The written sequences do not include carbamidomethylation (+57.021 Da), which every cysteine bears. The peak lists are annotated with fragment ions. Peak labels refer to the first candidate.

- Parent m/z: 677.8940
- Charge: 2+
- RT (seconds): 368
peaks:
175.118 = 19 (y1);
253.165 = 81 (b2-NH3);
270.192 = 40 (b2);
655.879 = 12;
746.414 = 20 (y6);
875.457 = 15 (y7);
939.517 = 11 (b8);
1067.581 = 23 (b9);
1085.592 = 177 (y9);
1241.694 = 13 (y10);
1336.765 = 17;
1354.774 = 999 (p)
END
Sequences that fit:
1. IRPLETTQQIR (confidence 0.99)
PTMs: none
Molecular formula: C58H103N19O18
Mass error: +0.4 ppm
Bond coverage: 7 of 10

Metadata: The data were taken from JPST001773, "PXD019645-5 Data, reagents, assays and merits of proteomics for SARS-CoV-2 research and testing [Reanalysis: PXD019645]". Protease used: trypsin. These spectra were measured on Orbitrap Fusion Lumos.